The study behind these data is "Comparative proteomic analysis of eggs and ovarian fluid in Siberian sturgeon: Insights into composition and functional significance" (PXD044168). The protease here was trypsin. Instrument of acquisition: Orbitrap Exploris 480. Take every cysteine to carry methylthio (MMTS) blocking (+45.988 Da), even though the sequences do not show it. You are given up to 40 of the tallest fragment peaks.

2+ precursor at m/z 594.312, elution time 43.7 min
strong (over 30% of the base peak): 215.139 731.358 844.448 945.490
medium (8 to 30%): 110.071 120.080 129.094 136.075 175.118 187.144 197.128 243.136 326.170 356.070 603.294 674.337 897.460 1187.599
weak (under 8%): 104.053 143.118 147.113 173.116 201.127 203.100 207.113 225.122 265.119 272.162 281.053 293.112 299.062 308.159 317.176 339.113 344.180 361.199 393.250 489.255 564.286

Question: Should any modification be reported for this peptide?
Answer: No reportable modification.

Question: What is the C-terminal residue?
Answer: Arginine, R.

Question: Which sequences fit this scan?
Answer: ELTLGANQWR
Assignment confidence: confident, 99%

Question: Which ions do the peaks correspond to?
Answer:
731.358 → y6
945.490 → y8
215.139 → a2
844.448 → y7
326.170 → b3-H2O
674.337 → y5
603.294 → y4
243.136 → b2
175.118 → y1
344.180 → b3
225.122 → b2-H2O
361.199 → y2
489.255 → y3
272.162 → internal TLG